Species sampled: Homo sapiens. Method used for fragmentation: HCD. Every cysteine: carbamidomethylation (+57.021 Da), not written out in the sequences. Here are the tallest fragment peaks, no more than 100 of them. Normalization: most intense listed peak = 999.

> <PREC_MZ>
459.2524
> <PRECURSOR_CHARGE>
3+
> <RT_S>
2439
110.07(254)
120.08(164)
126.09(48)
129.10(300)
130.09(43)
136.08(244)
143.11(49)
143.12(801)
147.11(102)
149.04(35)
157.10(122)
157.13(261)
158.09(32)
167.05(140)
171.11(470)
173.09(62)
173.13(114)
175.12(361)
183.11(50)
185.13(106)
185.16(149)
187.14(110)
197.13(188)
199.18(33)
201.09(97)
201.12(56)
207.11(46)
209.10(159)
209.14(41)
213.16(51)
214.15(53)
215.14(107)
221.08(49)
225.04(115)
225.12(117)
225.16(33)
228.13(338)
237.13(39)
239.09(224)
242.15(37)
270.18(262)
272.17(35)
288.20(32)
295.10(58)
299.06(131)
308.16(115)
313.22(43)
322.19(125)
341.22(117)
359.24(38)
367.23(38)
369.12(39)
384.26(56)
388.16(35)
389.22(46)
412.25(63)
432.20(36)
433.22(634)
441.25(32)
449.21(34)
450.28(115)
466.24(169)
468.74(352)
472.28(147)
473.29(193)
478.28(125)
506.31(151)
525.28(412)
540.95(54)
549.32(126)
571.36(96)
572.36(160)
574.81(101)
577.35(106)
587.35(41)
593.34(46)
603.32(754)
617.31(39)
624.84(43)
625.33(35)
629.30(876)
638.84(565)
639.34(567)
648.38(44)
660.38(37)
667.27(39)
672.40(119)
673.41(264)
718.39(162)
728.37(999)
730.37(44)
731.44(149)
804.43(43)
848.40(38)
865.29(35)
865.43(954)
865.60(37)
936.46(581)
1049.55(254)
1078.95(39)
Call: VAGVLAHVYYQR (very high, 99%)
Mods: none; Elemental formula: C64H98N18O16; Calculated mass: 1374.7408 Da; Mass error: -4.0 ppm; Bond coverage: 10 of 11; Taxon: Homo sapiens; Measured neutral mass: 1374.735 Da; Stretches of unproven order: Y10-Q11
Fragment matches: 175.12 y1 +R, 466.24 y3 +YQ, 629.30 y4 +Y, 728.37 y5 +V, 865.43 y6 +H, 433.22 y6 2+, 936.46 y7 +A, 468.74 y7 2+, 1049.55 y8 +L, 525.28 y8 2+, 574.81 y9 2+ +V, 603.32 y10 2+ +G, 638.84 y11 2+ +A, 171.11 b2 +VA, 228.13 b3 +G, 648.38 b7, 158.09 y1-NH3, 449.21 y3-NH3, 848.40 y6-NH3, 143.12 a2, 129.10 int. GV-CO, 157.10 int. GV, 157.13 int. LA-CO, 185.13 int. LA, 185.16 int. VL-CO, 209.10 int. AH, 209.14 int. HV-CO, 213.16 int. VL, 237.13 int. HV, 270.18 int. GVL, 322.19 int. LAH, 341.22 int. AGVL, 110.07 imm(H), 136.08 imm(Y), 639.34 y11 2+ iso1